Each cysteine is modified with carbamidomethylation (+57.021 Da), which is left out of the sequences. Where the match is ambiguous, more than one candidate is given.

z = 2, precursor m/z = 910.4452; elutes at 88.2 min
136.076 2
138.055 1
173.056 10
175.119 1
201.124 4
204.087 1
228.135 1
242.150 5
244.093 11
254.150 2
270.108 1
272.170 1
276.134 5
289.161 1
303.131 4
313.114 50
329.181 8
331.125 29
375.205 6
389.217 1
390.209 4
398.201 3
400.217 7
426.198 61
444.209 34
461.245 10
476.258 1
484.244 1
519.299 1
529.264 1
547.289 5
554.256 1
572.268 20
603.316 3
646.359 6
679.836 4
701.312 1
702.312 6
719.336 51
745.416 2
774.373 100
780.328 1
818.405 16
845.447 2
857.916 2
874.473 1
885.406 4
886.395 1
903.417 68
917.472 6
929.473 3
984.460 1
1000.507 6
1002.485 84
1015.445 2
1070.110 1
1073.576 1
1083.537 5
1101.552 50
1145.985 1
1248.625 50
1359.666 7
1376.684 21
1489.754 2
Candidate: [Carbamyl]-EASLQFVVEPSEATNR, confident
Mods: carbamylation on the N-terminus
Calculated monoisotopic mass: 1818.8748 Da
Mass error: +0.6 ppm
Explained intensity: 92%
Protein: Centromere protein C (CENPC, Q03188)
Protein positions: 94-109
Taxon: Homo sapiens
Observed mass: 1818.876 Da
Order taken from the database: P10-E12
Assigned peaks:
136.076 2 unassigned
138.055 1 unassigned
173.056 10 b(1)+
175.119 1 y(1)+
201.124 4 int SL
204.087 1 unassigned
228.135 1 unassigned
242.150 5 int LQ
244.093 11 b(2)+
254.150 2 unassigned
270.108 1 unassigned
272.170 1 unassigned
276.134 5 int QF
289.161 1 y(2)+
303.131 4 a(3)+
313.114 50 b(3)-H2O+
329.181 8 int SLQ
331.125 29 b(3)+
375.205 6 int QFV
389.217 1 int LQF
390.209 4 y(3)+
398.201 3 unassigned
400.217 7 int ASLQ
426.198 61 b(4)-H2O+
444.209 34 b(4)+
461.245 10 y(4)+
476.258 1 unassigned
484.244 1 unassigned
519.299 1 unassigned
529.264 1 unassigned
547.289 5 unassigned
554.256 1 b(5)-H2O+
572.268 20 b(5)+
603.316 3 unassigned
646.359 6 unassigned
679.836 4 y(12)-H2O++
701.312 1 unassigned
702.312 6 b(6)-NH3+
719.336 51 b(6)+
745.416 2 unassigned
774.373 100 y(7)+
780.328 1 unassigned
818.405 16 b(7)+
845.447 2 unassigned
857.916 2 unassigned
874.473 1 unassigned
885.406 4 y(8)-H2O+
886.395 1 y(8)-NH3+
903.417 68 y(8)+
917.472 6 b(8)+
929.473 3 unassigned
984.460 1 unassigned
1000.507 6 unassigned
1002.485 84 y(9)+
1015.445 2 unassigned
1070.110 1 unassigned
1073.576 1 unassigned
1083.537 5 y(10)-H2O+
1101.552 50 y(10)+
1145.985 1 unassigned
1248.625 50 y(11)+
1359.666 7 unassigned
1376.684 21 y(12)+
1489.754 2 y(13)+

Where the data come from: The sample material stems from Homo sapiens. Experimental condition: strain: U2OS; treatment: hydroxyurea; time: 24 h; extract: His10-SUMO-2 conjugate purification (denaturing). Digest: trypsin. The experiment used HCD for fragmentation.